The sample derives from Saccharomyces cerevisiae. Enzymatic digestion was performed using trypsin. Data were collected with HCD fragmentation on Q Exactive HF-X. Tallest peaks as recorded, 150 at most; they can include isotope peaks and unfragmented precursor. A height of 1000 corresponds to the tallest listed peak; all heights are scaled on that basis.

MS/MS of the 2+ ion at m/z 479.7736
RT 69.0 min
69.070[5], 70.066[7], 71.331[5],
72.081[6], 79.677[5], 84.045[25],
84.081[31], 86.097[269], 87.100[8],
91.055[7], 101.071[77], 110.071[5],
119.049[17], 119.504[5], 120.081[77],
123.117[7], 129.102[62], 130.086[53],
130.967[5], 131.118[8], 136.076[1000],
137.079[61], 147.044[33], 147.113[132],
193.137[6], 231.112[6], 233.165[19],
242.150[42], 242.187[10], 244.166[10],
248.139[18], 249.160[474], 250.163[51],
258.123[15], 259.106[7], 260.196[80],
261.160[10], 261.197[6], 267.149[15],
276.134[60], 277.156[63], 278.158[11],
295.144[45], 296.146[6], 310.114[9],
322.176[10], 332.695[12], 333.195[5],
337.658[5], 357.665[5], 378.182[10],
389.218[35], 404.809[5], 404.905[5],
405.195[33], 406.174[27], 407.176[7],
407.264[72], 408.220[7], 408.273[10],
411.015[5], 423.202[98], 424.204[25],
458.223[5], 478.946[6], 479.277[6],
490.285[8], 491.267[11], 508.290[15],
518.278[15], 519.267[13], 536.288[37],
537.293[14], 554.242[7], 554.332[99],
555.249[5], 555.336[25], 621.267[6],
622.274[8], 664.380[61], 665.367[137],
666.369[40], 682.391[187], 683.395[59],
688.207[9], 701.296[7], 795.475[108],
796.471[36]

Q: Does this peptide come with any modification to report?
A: No.

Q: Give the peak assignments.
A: y_1 +K (147.113); y_2 +I (260.196); y_3 +F (407.264); y_4 +F (554.332); y_5 +Q (682.391); y_6 +L (795.475); b_2 +YL (277.156); y_1-H2O (129.102); y_1-NH3 (130.086); y_2-H2O (242.187); y_5-NH3 (665.367); a_2 (249.160); int(FI-CO) (233.165); int(LQ) (242.150); int(QF-CO) (248.139); int(FI) (261.160); int(FF-CO) (267.149); int(QF) (276.134); int(FF) (295.144); int(LQF) (389.218); int(QFF) (423.202); int(LQFF) (536.288); immonium Q-NH3 (84.045); immonium K-NH3 (84.081); immonium L/I (86.097); immonium Q (101.071); immonium F (120.081); immonium Y (136.076); immonium L/I M+1 (87.100); immonium Y M+1 (137.079); a_2 M+1 (250.163); y_2 M+1 (261.197); b_2 M+1 (278.158); int(FF) M+1 (296.146); int(QFF) M+1 (424.204); int(LQFF) M+1 (537.293); y_4 M+1 (555.336); y_5-NH3 M+1 (666.369); y_5 M+1 (683.395); y_6 M+1 (796.471)

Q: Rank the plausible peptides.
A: {"YLQFFIK": "99%"}

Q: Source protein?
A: DNA damage-inducible protein DIN7 (DIN7, Q12086), residues 55 to 61; the same sequence is also encoded elsewhere (other genes: 1).

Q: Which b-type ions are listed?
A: b2.

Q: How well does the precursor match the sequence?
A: Using the theoretical m/z of 479.7735, one obtains an error of +0.3 ppm.